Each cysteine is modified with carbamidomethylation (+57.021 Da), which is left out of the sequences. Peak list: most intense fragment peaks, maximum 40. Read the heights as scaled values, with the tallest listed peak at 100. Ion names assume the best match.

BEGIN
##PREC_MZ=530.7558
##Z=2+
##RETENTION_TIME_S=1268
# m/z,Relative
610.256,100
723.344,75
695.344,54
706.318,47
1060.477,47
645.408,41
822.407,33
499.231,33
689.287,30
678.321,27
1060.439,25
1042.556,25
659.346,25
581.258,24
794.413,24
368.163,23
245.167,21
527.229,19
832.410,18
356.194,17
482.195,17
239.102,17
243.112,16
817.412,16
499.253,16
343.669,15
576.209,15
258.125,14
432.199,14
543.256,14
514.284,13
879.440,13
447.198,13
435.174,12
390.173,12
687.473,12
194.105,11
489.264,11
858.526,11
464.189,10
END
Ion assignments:
m/z 239.102: y2 +GY
m/z 368.163: b3 +YGF
m/z 482.195: b4 +N
m/z 610.256: b5 +Q
m/z 723.344: b6 +L
m/z 822.407: b7 +V
m/z 879.440: b8 +G
m/z 464.189: b4-H2O
m/z 706.318: b6-NH3
m/z 695.344: a6
m/z 794.413: a7
m/z 356.194: internal-NQL
m/z 390.173: internal-FNQ
m/z 447.198: internal-GFNQ
Candidates:
1. YGFNQLVGY: confident
Modifications: none; Chemical formula: C51H69N11O14; Mass error: -5.2 ppm; Explained intensity: 46%; Bonds covered: 6 of 8; Taxon: Akkermansia muciniphila; Precursor neutral mass: 1059.497 Da; Cleavage: one end was not made by the enzyme; Residues the ladder does not order: Y1-F3

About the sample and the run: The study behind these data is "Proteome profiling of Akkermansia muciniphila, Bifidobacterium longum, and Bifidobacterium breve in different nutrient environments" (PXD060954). Source organism: Akkermansia muciniphila ATCC BAA-835. Sample conditions: strain: ATCC BAA-835; treatment: monoculture; medium: BHI base medium; material: cell pellet; time: 24 h. Digested with trypsin. Recorded on timsTOF Pro.